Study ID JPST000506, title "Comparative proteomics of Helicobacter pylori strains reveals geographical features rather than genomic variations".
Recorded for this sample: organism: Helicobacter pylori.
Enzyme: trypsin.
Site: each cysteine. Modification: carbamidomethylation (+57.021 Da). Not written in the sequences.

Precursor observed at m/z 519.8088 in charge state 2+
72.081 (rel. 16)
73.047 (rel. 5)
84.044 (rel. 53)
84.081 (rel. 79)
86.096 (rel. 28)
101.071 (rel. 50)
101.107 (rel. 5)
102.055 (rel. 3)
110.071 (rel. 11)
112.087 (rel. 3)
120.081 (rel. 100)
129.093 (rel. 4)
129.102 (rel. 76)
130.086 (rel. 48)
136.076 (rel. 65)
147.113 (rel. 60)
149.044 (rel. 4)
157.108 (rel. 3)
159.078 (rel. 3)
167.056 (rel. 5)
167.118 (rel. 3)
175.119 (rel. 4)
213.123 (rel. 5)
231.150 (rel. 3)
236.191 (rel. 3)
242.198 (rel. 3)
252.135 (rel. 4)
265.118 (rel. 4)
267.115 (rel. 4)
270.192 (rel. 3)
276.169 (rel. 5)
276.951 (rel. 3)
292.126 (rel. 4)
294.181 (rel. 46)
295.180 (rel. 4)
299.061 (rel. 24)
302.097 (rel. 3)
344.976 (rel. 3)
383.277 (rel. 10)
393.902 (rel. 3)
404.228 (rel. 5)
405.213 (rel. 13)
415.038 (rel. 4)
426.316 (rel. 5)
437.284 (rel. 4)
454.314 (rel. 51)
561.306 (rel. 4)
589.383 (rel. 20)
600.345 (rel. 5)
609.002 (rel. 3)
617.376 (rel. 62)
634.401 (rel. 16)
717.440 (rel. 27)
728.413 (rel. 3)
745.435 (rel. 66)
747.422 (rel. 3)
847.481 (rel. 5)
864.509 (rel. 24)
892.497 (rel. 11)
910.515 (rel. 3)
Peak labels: {"84.044": "Imm-Q-17", "84.081": "Imm-K-17", "86.096": "Imm-L/I", "101.071": "Imm-Q", "101.107": "Imm-K", "112.087": "Imm-R-17", "120.081": "Imm-F", "129.102": "y1-18", "130.086": "y1-17", "136.076": "Imm-Y", "147.113": "y1", "242.198": "a2", "270.192": "b2", "276.169": "y2-18", "292.126": "int YQ", "294.181": "y2", "383.277": "b3", "404.228": "y3-18", "405.213": "y3-17", "426.316": "a4", "437.284": "b4-17", "454.314": "b4", "589.383": "a5", "600.345": "b5-17", "617.376": "b5", "717.440": "a6", "728.413": "b6-17", "745.435": "b6", "864.509": "a7", "892.497": "b7"}
Proposed peptide: RIIAYQFK, probability 99%
Mods: none
Elemental formula: C50H79N13O11
Precursor mass error: +0.8 ppm
Intensity explained: 85%
Bond coverage: 6 of 7
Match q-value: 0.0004
Order not shown by the fragments: R1-I2